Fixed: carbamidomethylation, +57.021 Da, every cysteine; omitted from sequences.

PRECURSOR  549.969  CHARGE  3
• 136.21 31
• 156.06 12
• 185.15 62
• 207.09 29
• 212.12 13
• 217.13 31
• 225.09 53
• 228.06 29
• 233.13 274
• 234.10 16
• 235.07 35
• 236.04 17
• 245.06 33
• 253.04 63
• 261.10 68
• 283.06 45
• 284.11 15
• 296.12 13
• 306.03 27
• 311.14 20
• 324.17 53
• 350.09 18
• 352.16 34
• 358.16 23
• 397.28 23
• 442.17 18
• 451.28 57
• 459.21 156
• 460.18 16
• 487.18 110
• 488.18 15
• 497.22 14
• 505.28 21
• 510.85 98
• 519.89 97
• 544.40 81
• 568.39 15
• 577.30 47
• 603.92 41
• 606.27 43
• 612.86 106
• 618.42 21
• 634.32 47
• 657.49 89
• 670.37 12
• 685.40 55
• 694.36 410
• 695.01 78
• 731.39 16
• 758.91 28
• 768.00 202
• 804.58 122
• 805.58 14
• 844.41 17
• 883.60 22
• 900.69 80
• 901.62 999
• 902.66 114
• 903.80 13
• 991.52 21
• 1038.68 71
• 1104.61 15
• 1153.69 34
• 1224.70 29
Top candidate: LFYADHPFIFLVR[Label:13C(6)15N(4)]
P(correct): 0.99
Also possible: none in contention
Formula: C77[13C]6H116N14[15N]4O17
Theoretical neutral mass: 1646.8849 Da
Bonds covered: 11 of 12
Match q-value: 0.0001
Protein match: Serpin H1 (SERPINH1, P50454)
Location: 381-393
Organism: Homo sapiens
Neutral mass: 1646.885 Da
Ion assignments: y(1) (185.15), y(3) (397.28), y(4) (544.40), y(5) (657.49), y(6) (804.58), y(7) (901.62), y(7)++ (451.28), y(8) (1038.68), y(8)++ (519.89), y(9) (1153.69), y(9)++ (577.30), y(10) (1224.70), y(10)++ (612.86), y(11)++ (694.36), y(12)++ (768.00), b(2) (261.10), b(7) (844.41), b(8) (991.52), b(9) (1104.61), y(8)-H2O++ (510.85), y(10)-H2O++ (603.92), y(11)-H2O++ (685.40), y(12)-H2O++ (758.91), b(8)-H2O++ (487.18), a(2) (233.13), imm Y (136.21), y(6) iso1 (805.58), y(7) iso1 (902.66)

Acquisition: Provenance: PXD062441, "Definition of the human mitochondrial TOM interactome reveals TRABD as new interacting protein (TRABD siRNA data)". Organism(s): Homo sapiens. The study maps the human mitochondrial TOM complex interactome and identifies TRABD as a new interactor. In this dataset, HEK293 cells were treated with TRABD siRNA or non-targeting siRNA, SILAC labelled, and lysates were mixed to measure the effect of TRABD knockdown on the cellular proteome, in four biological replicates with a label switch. The sample: strain: HEK293 Flp-In T-REx; material: whole cell lysate; medium: SILAC DMEM high glucose with 10% dialyzed FBS; time: 72 h after siRNA transfection; silac mix: TRABD siRNA versus non-targeting siRNA. Cleavage enzyme: trypsin. Acquisition: HCD on Orbitrap Ascend. Expect fragment mass errors of up to 0.5 m/z.